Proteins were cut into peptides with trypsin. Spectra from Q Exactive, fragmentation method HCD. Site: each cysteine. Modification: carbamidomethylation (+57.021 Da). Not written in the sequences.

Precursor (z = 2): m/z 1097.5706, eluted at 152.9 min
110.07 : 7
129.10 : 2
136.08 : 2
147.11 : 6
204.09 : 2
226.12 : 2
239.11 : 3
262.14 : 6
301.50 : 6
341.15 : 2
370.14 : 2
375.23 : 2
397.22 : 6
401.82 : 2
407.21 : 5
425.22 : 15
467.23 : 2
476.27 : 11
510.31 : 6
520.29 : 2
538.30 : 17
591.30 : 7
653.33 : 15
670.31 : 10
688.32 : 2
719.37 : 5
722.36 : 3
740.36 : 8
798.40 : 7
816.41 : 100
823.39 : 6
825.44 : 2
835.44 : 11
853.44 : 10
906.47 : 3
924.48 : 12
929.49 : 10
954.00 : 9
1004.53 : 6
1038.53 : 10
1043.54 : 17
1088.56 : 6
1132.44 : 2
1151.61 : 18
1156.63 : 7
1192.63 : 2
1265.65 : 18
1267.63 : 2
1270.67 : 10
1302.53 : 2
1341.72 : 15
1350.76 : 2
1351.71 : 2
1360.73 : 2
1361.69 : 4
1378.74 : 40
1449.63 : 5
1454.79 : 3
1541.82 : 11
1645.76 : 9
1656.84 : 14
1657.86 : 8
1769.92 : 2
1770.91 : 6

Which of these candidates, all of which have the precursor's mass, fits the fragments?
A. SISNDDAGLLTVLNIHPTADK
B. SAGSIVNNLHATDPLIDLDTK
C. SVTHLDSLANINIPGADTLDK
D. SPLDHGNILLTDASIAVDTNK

Answer: C

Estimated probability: 99%
Annotation: y1 (147.11) | y2 (262.14) | y3 (375.23) | y4 (476.27) | y5 (591.30) | y7 (719.37) | y8 (816.41) | y9 (929.49) | y10 (1043.54) | y11 (1156.63) | y12 (1270.67) | y13 (1341.72) | y14 (1454.79) | y15 (1541.82) | y16 (1656.84) | y17 (1769.92) | y18^2 (954.00) | y19^2 (1004.53) | b4 (425.22) | b5 (538.30) | b6 (653.33) | b7 (740.36) | b8 (853.44) | b9 (924.48) | b10 (1038.53) | b11 (1151.61) | b12 (1265.65) | b13 (1378.74) | y1-H2O (129.10) | y8-H2O (798.40) | b4-H2O (407.21) | b5-H2O (520.29) | b7-H2O (722.36) | b8-H2O (835.44) | b9-H2O (906.47) | b13-H2O (1360.73) | b13-NH3 (1361.69) | a4 (397.22) | a5 (510.31) | p-H2O^2 (1088.56) | PGA internal (226.12) | TH internal (239.11) | PGAD internal (341.15) | THLD internal (467.23) | H immonium (110.07)